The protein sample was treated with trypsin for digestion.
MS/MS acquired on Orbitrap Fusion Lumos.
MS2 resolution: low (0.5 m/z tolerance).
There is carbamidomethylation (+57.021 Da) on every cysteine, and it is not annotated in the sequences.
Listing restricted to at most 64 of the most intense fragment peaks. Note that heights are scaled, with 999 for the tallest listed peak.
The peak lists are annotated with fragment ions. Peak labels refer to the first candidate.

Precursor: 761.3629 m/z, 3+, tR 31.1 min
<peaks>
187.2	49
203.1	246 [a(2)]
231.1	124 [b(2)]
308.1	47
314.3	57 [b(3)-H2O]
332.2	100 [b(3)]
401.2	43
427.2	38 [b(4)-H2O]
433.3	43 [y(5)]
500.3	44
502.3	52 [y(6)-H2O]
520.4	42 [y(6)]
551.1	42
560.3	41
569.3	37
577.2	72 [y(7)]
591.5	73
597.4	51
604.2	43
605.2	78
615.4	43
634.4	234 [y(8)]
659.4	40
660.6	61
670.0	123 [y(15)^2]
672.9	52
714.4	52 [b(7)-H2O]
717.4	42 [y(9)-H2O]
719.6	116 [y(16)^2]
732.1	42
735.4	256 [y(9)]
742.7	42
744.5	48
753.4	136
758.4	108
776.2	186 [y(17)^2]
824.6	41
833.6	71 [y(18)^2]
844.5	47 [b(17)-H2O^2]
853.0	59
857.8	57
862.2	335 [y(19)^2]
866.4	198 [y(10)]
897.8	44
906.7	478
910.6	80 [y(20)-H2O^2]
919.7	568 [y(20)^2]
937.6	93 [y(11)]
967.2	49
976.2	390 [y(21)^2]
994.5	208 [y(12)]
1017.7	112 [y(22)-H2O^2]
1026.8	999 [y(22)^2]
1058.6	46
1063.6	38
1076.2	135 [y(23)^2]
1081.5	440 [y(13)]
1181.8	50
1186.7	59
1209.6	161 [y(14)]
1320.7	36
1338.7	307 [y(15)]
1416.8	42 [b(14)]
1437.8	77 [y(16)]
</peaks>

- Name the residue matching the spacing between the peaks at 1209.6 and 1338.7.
  The spacing of 129.1 matches glutamate (E), whose residue mass is 129.0.

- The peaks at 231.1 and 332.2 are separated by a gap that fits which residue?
  Observed 101.1, residue mass 101.0, matched to threonine (T).

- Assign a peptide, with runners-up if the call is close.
  MVTLDGDLVEKSGAMTGGSGGGSR (0.99)